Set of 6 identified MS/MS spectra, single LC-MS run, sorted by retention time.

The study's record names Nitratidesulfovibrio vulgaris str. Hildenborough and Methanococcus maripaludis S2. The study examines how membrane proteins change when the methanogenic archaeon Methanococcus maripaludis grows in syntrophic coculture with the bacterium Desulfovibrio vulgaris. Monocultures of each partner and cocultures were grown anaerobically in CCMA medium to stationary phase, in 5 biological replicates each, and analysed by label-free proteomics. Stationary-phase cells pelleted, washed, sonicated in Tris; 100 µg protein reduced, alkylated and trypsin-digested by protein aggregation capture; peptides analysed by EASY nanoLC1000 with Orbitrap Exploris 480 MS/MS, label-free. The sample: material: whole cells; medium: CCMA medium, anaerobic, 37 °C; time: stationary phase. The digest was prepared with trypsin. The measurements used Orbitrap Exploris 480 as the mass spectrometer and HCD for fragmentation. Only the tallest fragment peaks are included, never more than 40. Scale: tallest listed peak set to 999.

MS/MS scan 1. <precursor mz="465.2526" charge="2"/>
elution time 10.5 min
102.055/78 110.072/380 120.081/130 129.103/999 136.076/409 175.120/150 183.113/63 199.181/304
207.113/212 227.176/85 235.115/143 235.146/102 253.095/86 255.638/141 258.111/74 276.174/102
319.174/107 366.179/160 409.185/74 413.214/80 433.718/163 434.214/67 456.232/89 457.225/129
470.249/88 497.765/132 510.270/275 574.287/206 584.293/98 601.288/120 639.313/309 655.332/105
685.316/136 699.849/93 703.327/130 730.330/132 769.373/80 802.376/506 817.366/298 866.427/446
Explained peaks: immonium E at 102.06, y(1)-H2O at 129.10, a(2) at 199.18, b(2) at 227.18, y(5) at 574.29, b(6) at 655.33, y(6)-H2O at 685.32, y(6) at 703.33
Candidates:
  LIEPSDQK, 0.90
Mass error: +4.4 ppm | Bond coverage: 3 of 7 | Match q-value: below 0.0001 | Source protein: Uncharacterized protein (MMP1264, Q6LXT3) | Protein positions: 410-417

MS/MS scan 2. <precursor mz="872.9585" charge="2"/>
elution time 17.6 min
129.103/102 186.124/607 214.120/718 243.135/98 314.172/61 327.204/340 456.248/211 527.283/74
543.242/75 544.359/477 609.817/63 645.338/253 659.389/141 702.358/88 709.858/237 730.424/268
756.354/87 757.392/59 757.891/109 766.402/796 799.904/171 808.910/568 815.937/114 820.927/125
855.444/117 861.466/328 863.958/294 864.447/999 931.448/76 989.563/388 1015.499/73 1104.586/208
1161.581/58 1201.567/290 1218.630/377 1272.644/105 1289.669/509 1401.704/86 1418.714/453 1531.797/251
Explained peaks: y(1)-H2O at 129.10, a(2) at 186.12, b(2) at 214.12, internal LE at 243.14, internal LEA at 314.17, b(3) at 327.20, b(4) at 456.25, b(5) at 527.28, y(4) at 544.36, y(10)++ at 609.82, y(11)++ at 645.34, y(5) at 659.39, y(12)++ at 709.86, y(6) at 730.42, b(7) at 756.35, y(13)-H2O++ at 757.39, y(13)-NH3++ at 757.89, y(13)++ at 766.40, b(14)++ at 799.90, y(14)++ at 815.94, y(7) at 861.47, precursor-H2O++ at 863.96, precursor-NH3++ at 864.45, y(8) at 989.56, b(9) at 1015.50, y(9) at 1104.59, b(11) at 1201.57, y(10) at 1218.63, y(11)-NH3 at 1272.64, y(11) at 1289.67, y(12) at 1418.71, y(13) at 1531.80
Candidates:
  NVLEANDKMADQLRK, 0.99
Mass error: +5.0 ppm | Bond coverage: 12 of 14 | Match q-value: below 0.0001 | Source protein: Hydrogenase accessory protein HypB (hypB, Q729M1) | Protein positions: 8-22

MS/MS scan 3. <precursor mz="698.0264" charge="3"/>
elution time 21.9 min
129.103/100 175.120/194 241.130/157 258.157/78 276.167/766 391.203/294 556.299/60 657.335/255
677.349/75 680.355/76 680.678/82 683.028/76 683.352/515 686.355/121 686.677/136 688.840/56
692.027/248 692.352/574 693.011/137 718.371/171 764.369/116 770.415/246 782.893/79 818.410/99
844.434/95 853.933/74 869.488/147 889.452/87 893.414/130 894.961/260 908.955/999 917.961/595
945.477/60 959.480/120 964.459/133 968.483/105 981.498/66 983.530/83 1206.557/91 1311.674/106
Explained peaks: y(1) at 175.12, b(2)-NH3 at 241.13, b(2) at 258.16, y(2) at 276.17, y(6)++ at 391.20, b(11)++ at 556.30, b(7) at 657.34, precursor-H2O+++ at 692.03, precursor-NH3+++ at 692.35, y(12)++ at 718.37, y(6)-NH3 at 764.37, b(8) at 770.42, y(13)++ at 782.89, y(14)++ at 818.41, b(16)++ at 844.43, y(15)++ at 853.93, b(9) at 869.49, y(16)++ at 889.45, y(7)-NH3 at 893.41, b(17)++ at 908.96, y(17)++ at 917.96, b(18)++ at 959.48, y(8)-NH3 at 964.46, b(10) at 983.53, y(10)-NH3 at 1206.56, b(13) at 1311.67
Candidates:
  TRGAAAELVNQAEGYRETR, 0.99
Mass error: +5.6 ppm | Bond coverage: 14 of 18 | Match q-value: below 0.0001 | Source protein: Protein HflK (DVU_0684, Q72E94) | Protein positions: 283-301

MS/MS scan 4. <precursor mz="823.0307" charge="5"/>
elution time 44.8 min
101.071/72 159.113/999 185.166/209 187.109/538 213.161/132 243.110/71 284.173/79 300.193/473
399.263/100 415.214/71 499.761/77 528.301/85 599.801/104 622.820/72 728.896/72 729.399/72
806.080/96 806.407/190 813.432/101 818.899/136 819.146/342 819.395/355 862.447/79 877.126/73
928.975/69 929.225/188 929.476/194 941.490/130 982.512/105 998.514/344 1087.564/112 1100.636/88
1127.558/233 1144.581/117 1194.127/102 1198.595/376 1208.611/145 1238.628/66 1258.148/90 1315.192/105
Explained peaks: immonium Q at 101.07, a(2) at 159.11, internal VI-CO at 185.17, b(2) at 187.11, internal VI at 213.16, internal NQ at 243.11, y(2) at 284.17, b(3) at 300.19, b(4) at 399.26, y(3) at 415.21, y(10)++ at 499.76, y(4) at 528.30, y(12)++ at 599.80, y(7) at 813.43, y(9) at 941.49, y(10) at 998.51, y(11) at 1127.56, y(12) at 1198.60
Candidates:
  SVIVPLDHGVSVGPIDGLVDMRDTVNQVAEGGADAVLMHK, 0.90
Mass error: +7.1 ppm | Bond coverage: 11 of 39 | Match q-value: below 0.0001 | Source protein: 2-amino-3,7-dideoxy-D-threo-hept-6-ulosonate synthase (DVU_0460, Q72EV8) | Protein positions: 20-59

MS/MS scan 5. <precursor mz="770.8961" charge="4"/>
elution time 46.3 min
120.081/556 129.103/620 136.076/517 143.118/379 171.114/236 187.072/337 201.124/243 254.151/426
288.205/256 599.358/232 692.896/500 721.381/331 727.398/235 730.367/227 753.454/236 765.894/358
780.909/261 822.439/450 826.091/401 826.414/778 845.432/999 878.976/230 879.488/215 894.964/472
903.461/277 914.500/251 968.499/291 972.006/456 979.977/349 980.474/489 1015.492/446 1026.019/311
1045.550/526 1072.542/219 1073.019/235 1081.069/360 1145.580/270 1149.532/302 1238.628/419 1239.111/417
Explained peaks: immonium F at 120.08, immonium Y at 136.08, b(2) at 201.12, b(3)-H2O at 254.15, y(13)-H2O++ at 721.38, y(13)++ at 730.37, y(14)++ at 765.89, y(15)++ at 822.44, y(23)+++ at 826.09, y(16)++ at 878.98, y(17)++ at 914.50, y(9)-CH4SO at 968.50, y(18)++ at 972.01, y(19)++ at 1045.55, y(20)-NH3++ at 1072.54, y(20)++ at 1081.07, y(21)++ at 1145.58, y(23)++ at 1238.63
Candidates:
  LSAYGIGEEAFDAIIAGLKEKGHTAM(ox)SER, 0.90
Mass error: +8.7 ppm | Bond coverage: 11 of 28 | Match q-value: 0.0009 | Source protein: Alcohol dehydrogenase, iron-containing (DVU_2201, Q729Z6) | Protein positions: 341-369

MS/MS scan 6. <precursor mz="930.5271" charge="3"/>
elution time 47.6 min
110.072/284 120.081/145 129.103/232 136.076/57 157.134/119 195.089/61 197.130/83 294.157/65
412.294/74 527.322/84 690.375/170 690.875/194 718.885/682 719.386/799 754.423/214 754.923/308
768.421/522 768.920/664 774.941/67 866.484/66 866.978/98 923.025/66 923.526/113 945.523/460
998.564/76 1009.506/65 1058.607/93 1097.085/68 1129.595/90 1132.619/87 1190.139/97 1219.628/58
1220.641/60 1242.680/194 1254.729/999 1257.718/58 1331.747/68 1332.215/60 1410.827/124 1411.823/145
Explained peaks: immonium H at 110.07, internal HG at 195.09, internal VP at 197.13, internal HGV at 294.16, b(4) at 412.29, b(5) at 527.32, b(13)++ at 690.38, b(13)++ iso1 at 690.88, b(14)++ at 718.89, b(14)++ iso1 at 719.39, b(15)++ at 768.42, b(15)++ iso1 at 768.92, b(17)++ at 866.48, b(18)++ at 923.03, b(18)++ iso1 at 923.53, y(9) at 945.52, b(10) at 998.56, y(10) at 1058.61, b(11) at 1129.60, b(12) at 1242.68, y(12) at 1254.73, y(14) at 1410.83, y(14) iso1 at 1411.82
Candidates:
  KGLLDAGLTEMLHGVPVLPGTMTLIGR, 0.90
Mass error: +9.0 ppm | Bond coverage: 10 of 26 | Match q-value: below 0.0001 | Source protein: Tungsten formylmethanofuran dehydrogenase family protein/molybdopterin binding protein (DVU_0175, Q72FN8) | Protein positions: 453-479